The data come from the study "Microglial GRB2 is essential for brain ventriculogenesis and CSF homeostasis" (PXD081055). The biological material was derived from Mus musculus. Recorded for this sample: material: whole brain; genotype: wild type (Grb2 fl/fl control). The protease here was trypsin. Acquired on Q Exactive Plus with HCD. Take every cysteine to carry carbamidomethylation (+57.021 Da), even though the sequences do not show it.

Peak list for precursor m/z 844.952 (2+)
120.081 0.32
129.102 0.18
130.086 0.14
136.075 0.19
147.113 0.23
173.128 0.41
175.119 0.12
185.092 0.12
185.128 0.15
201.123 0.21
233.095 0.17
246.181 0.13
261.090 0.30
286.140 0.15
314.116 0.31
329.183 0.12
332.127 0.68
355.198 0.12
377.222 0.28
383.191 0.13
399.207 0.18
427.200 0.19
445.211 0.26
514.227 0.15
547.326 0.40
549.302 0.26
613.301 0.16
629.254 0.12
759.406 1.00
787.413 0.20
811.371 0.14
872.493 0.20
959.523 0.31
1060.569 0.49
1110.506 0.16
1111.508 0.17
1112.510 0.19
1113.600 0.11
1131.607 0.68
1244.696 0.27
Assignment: EMALLATSLPDGIMVK (confidence 99%)
Elemental formula: C74H129N17O23S2
Monoisotopic mass: 1687.8889 Da
Explained intensity: 75%
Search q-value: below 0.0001
Measured neutral mass: 1687.889 Da
Stretches of unproven order: E1-M2, P10-D11, G12-I13
Fragment ions: 147.113 y1; 246.181 y2; 377.222 y3; 547.326 y5; 759.406 y7; 872.493 y8; 959.523 y9; 1060.569 y10; 1131.607 y11; 1244.696 y12; 261.090 b2; 332.127 b3; 445.211 b4; 129.102 y1-H2O; 130.086 y1-NH3; 1113.600 y11-H2O; 314.116 b3-H2O; 427.200 b4-H2O; 233.095 a2; 173.128 internal-SL-CO; 185.128 internal-AL; 201.123 internal-SL; 286.140 internal-DGI; 383.191 internal-LPDG; 613.301 internal-PDGIMV